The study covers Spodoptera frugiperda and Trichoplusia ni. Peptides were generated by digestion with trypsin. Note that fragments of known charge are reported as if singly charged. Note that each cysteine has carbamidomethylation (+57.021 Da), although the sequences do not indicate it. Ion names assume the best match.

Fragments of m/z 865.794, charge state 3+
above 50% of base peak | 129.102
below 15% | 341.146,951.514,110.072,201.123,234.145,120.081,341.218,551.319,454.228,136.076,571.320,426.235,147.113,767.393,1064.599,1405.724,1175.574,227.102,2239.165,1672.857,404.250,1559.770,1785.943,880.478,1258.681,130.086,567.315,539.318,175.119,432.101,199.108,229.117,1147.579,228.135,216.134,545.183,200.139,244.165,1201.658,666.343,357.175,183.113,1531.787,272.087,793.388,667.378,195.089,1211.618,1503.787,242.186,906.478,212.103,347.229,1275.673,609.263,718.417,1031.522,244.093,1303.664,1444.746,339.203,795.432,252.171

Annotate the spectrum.
- imm(H), 110.07
- imm(F), 120.08
- y(1)-H2O, 129.10
- y(1)-NH3, 130.09
- y(1), 147.11
- a(2), 201.12
- y(2)-H2O, 216.13
- b(2), 229.12
- y(2), 234.15
- int(ADG), 244.09
- b(3)-H2O, 339.20
- int(PEN), 341.15
- int(NIL), 341.22
- y(3), 347.23
- int(ENI), 357.18
- y(4), 404.25
- int(PENI), 454.23
- y(5), 551.32
- b(10)-H2O^2, 567.32
- y(6), 666.34
- y(7), 767.39
- y(8), 880.48
- y(9), 951.51
- y(10), 1064.60
- y(11), 1201.66
- y(12), 1258.68
- y(14), 1444.75
- a(14), 1503.79
- b(14), 1531.79
- y(15), 1559.77
- y(16), 1672.86
- y(17), 1785.94
- y(21), 2239.17

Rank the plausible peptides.
DLKPENILLDADGHIALTDFGLSK (0.99)

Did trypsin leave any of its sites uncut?
None were missed.

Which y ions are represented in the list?
y1, y2, y3, y4, y5, y6, y7, y8, y9, y10, y11, y12, y14, y15, y16, y17 and y21.

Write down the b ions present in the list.
b2 and b14.

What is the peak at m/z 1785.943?
The identity of the m/z 1785.943 peak is y(17): the last 17 residues (LLDADGHIALTDFGLSK), charge 1+.